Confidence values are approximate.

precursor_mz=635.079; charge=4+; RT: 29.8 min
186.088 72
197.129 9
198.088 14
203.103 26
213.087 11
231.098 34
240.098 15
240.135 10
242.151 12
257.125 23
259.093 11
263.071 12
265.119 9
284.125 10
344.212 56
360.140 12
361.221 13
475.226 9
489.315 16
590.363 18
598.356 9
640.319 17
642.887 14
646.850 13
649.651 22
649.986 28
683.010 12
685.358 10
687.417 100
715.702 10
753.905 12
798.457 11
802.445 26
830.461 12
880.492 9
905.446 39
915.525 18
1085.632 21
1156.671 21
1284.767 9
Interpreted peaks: 687.417 y_6+, 186.088 b_2+, 344.212 y_6++, 231.098 int TE, 203.103 int TE-CO, 802.445 y_7+, 257.125 b_3+, 1085.632 y_10+, 1156.671 y_11+, 590.363 y_5+, 915.525 y_8+, 489.315 y_4+, 240.098 b_3-NH3+, 642.887 y_12++, 361.221 y_3+, 360.140 int TEE, 830.461 y_15++, 263.071 int DM[+15.9949], 242.151 int AGI, 259.093 int EE, 213.087 int DP, 798.457 y_15-CH4SO++, 475.226 int VDM[+15.9949]I, 1284.767 y_12+
Call: NAATEEYVDM[+15.9949]IKAGIIDPTKVSR (99%)
PTMs: oxidation on M10 | Formula: C109H181N29O38S | Bond coverage: 12 of 22 | Species: Nitrospira moscoviensis | Peptide ends: one end was not made by the enzyme

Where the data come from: The sample material stems from Nitrospira moscoviensis. Sample details: strain: M-1; genome: NZ_CP011801.1; material: cells; medium: NOB mineral salts medium with nitrite; setting: membrane bioreactor, steady state; extract: membrane protein fraction (DDM solubilised). Proteolysis: chymotrypsin. Note that the instrument was Q Exactive.